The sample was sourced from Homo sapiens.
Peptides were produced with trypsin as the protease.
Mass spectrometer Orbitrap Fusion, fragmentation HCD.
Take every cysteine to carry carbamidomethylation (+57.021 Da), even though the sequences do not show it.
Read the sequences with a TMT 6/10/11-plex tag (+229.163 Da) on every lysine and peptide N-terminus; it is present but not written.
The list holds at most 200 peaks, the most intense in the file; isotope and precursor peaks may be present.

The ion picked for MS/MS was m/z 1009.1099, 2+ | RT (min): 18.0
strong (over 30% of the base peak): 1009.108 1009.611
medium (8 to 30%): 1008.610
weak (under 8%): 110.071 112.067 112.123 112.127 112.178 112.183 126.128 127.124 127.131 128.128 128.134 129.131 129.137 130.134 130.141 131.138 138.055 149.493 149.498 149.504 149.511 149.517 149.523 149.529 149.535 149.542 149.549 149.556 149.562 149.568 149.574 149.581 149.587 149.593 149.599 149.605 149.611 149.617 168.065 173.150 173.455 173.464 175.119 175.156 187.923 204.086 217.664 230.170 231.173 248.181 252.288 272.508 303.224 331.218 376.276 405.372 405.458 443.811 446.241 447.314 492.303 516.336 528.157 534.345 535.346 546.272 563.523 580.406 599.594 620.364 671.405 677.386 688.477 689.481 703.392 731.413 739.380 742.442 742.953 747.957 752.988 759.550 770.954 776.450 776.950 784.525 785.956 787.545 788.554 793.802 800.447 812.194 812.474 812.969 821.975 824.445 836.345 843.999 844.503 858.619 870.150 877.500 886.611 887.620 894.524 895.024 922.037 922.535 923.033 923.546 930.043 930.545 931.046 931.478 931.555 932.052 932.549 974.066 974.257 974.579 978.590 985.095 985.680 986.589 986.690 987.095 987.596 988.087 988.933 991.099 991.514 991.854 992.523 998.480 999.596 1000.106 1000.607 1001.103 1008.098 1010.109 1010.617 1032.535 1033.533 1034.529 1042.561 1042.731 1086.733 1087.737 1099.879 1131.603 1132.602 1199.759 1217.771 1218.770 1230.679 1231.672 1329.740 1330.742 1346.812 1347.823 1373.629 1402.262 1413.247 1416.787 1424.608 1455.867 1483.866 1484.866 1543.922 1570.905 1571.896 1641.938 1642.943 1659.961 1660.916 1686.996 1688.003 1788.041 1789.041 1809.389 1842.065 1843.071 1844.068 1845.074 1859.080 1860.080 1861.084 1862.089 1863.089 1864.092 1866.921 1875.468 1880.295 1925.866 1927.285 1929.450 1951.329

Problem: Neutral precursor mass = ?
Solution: Result 2016.205 Da; calc: (m/z − 1.00728) × 2.

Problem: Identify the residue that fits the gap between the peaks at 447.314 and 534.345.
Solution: Subtraction gives 87.031, which matches the residue mass of serine (S) (87.032).

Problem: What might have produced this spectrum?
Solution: TKVVVTMEHSAK
Probability correct: 0.99
Close rivals: none

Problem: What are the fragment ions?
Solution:
- H immonium, 110.071
- tag reporter, 126.128
- tag reporter, 127.124
- tag reporter, 127.131
- tag reporter, 128.128
- tag reporter, 128.134
- tag reporter, 129.131
- tag reporter, 129.137
- tag reporter, 130.134
- tag reporter, 130.141
- tag reporter, 131.138
- tag ion, 230.170
- tag ion 13C, 231.173
- a1+, 303.224
- b1+, 331.218
- y1+, 376.276
- y2+, 447.314
- y3-H2O+, 516.336
- y3+, 534.345
- y3+ 13C, 535.346
- y4+, 671.405
- b2+, 688.477
- b2+ 13C, 689.481
- b9++, 742.442
- a3+, 759.550
- b10++, 785.956
- b3+, 787.545
- b3+ 13C, 788.554
- y5+, 800.447
- b11-H2O++, 812.474
- b11-H2O++ 13C, 812.969
- y11++, 843.999
- y11++ 13C, 844.503
- a4+, 858.619
- b4+, 886.611
- b4+ 13C, 887.620
- b5+, 985.680
- b5+ 13C, 986.690
- parent-H2O++, 1000.106
- parent-H2O++ 13C, 1000.607
- parent-H2O++ 13C2, 1001.103
- parent++, 1009.108
- parent++ 13C, 1009.611
- parent++ 13C2, 1010.109
- parent++ 13C3, 1010.617
- y7+, 1032.535
- y7+ 13C, 1033.533
- y7+ 13C2, 1034.529
- b6+, 1086.733
- b6+ 13C, 1087.737
- y8+, 1131.603
- y8+ 13C, 1132.602
- b7-H2O+, 1199.759
- b7+, 1217.771
- b7+ 13C, 1218.770
- y9+, 1230.679
- y9+ 13C, 1231.672
- y10+, 1329.740
- y10+ 13C, 1330.742
- b8+, 1346.812
- b8+ 13C, 1347.823
- a9+, 1455.867
- b9+, 1483.866
- b9+ 13C, 1484.866
- b10+, 1570.905
- b10+ 13C, 1571.896
- b11+, 1641.938
- b11+ 13C, 1642.943
- y11+, 1686.996
- y11+ 13C, 1688.003